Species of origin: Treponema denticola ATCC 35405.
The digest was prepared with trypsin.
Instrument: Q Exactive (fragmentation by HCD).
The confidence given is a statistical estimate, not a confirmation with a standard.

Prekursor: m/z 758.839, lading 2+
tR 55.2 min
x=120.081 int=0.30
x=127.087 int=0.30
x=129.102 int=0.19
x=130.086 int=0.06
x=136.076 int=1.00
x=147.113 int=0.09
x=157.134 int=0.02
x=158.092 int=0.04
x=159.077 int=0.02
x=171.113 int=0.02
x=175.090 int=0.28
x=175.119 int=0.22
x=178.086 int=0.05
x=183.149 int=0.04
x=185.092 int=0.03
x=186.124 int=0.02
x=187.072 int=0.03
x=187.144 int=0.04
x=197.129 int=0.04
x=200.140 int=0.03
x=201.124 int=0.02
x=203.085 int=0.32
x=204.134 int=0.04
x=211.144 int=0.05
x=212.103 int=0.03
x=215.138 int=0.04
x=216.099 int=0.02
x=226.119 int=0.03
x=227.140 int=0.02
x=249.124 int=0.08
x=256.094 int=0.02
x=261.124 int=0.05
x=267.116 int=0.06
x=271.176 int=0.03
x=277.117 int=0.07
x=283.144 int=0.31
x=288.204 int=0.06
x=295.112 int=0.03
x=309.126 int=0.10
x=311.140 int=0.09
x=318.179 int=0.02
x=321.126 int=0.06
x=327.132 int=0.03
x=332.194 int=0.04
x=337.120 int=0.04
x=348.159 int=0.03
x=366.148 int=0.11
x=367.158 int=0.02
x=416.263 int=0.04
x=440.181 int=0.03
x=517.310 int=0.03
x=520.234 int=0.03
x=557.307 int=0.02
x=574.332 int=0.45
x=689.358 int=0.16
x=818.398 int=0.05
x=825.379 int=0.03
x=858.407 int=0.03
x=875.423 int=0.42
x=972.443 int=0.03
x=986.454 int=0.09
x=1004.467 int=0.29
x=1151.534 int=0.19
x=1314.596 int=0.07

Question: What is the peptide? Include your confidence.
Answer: AMYFEGEN[+0.9840]GTQIR
Certainty: 0.99

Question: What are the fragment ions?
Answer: 136.076: imm(Y) | 574.332: y_5 | 875.423: y_8 | 203.085: b_2 | 283.144: int. YF-CO | 120.081: imm(F) | 1004.467: y_9 | 175.090: a_2 | 175.119: y_1 | 1151.534: y_10 | 689.358: y_6 | 366.148: b_3 | 986.454: y_9-H2O | 311.140: int. YF | 249.124: int. FE-CO | 277.117: int. FE | 1314.596: y_11 | 267.116: int. MY-CO | 288.204: y_2 | 818.398: y_7 | 158.092: y_1-NH3 | 416.263: y_3 | 295.112: int. MY | 440.181: int. YFE | 271.176: y_2-NH3 | 187.072: int. EG | 517.310: y_4 | 557.307: y_5-NH3 | 159.077: int. GT

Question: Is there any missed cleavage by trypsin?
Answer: None were missed.